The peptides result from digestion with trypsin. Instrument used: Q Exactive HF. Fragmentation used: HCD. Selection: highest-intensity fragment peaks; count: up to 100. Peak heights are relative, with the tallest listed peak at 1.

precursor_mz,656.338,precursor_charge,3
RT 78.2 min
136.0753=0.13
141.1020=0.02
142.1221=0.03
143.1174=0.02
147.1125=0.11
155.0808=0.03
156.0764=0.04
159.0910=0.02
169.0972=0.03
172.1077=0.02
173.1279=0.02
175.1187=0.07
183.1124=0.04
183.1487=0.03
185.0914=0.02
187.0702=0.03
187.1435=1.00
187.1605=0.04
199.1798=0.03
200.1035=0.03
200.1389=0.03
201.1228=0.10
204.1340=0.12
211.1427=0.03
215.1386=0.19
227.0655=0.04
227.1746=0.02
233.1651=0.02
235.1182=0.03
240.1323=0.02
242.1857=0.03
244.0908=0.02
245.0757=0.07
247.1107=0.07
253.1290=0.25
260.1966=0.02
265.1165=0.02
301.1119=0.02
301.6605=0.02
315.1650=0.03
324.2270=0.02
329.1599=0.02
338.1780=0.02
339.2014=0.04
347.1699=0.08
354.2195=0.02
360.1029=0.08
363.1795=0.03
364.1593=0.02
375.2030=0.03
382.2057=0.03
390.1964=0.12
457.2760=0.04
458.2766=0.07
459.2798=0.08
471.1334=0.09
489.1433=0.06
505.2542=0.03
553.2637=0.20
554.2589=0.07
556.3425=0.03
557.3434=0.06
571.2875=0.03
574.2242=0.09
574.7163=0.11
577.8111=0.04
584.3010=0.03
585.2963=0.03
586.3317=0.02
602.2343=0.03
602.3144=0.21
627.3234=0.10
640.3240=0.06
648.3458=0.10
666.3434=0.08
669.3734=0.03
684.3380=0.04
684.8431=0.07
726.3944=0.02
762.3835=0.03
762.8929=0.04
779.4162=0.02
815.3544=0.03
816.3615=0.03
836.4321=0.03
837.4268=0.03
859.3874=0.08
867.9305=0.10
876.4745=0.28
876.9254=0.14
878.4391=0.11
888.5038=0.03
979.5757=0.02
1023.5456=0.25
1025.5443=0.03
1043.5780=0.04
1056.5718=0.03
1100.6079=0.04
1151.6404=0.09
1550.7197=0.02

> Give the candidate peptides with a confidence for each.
{"TIEDEDLKFPLIYGEGK": "99%"}

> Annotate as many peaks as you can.
187.14 a2
876.47 y8
1023.55 y9
553.26 y5
215.14 b2
876.93 y15^2
136.08 Imm-Y
204.13 y2
390.20 y4
147.11 y1
867.93 y15-H2O^2
1151.64 y10
666.34 y6
360.10 int. DED
245.08 int. ED
489.14 int. EDED
227.07 int. ED-H2O
199.18 int. LI-CO
183.15 int. PL-CO
816.36 b7
187.07 int. GE
315.17 y3-H2O
242.19 int. LK
211.14 int. PL
324.23 int. PLI
779.42 y7
227.17 int. LI
244.09 int. GEG

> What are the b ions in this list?
b2 and b7.

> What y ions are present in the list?
y1, y2, y4, y5, y6, y7, y8, y9, y10 and y15.

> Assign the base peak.
The annotation at m/z 187.1435 is a2, which stands for the first 2 residues (TI), charge 1+, minus CO.

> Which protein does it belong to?
Protein phosphatase 1H (PPM1H, Q9ULR3), residues 362 to 378.